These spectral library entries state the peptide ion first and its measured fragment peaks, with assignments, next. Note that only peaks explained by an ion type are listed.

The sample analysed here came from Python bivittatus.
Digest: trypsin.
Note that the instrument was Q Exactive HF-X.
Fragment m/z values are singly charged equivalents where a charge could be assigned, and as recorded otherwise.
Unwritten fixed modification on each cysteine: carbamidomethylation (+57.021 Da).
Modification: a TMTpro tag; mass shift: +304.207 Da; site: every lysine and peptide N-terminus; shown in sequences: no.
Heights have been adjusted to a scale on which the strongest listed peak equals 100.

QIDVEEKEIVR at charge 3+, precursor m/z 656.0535
158.092 2 y1-NH3
175.119 18 y1
257.161 1 y2-NH3
274.187 2 y2
305.214 6 cleaved tag
387.271 6 y3
405.279 2 a1
433.273 10 b1
546.358 3 b2
661.384 16 b3
691.394 2 internal EEK
760.453 4 b4
948.617 6 y5
1018.538 2 b6
1077.661 6 y6
1206.703 4 y7
1305.770 23 y8
1420.800 6 y9
1450.840 3 b7
1533.883 9 y10
1579.882 11 b8
1692.966 3 b9
1966.146 100 parent
Match confidence: 99%